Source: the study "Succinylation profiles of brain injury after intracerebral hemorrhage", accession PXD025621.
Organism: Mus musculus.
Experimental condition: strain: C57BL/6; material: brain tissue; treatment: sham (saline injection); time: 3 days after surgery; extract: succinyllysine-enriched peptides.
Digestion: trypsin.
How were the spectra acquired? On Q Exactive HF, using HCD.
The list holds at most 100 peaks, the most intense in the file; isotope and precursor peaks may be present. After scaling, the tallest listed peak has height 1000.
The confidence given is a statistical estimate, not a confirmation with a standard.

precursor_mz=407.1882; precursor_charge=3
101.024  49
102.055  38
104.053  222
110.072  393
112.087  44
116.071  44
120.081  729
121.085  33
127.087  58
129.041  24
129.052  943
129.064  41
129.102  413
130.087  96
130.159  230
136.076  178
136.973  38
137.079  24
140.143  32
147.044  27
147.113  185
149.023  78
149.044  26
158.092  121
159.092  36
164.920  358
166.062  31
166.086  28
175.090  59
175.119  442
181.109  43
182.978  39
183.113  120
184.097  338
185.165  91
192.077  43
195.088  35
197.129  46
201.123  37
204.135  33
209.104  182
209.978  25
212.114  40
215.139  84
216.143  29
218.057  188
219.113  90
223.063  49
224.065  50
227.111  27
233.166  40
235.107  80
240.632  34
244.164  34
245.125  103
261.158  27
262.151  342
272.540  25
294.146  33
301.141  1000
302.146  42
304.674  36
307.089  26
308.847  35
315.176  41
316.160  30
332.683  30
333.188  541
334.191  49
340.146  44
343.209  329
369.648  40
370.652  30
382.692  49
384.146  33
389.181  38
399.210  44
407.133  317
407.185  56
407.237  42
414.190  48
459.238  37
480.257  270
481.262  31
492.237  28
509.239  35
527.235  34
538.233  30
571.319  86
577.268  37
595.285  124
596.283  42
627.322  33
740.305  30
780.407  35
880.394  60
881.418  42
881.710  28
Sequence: MAHGK(succ)DFASR (very likely)
Molecular formula: C51H78N16O17S; Calculated monoisotopic mass: 1218.5452 Da; Intensity explained: 34%; Cleavages seen: 7 of 9; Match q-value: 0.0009; Protein: Dihydrolipoyl dehydrogenase, mitochondrial (Dld, O08749)
Annotated peaks: F immonium (120.081); y3 (333.188); y1 (175.119); H immonium (110.072); y2 (262.151); y4 (480.257); M immonium (104.053); y5 (595.285); y1-NH3 (158.092); y2-NH3 (245.125); a2 (175.090); y3 iso1 (334.191); b3 (340.146); R-NH3 immonium (112.087); y5 iso1 (596.283); y3-H2O (315.176); y5-H2O (577.268); y8++ (509.239); y4++ (240.632); y7+++ (294.146); F immonium iso1 (121.085); y4 iso1 (481.262); b6 (740.305); y3-NH3 (316.160)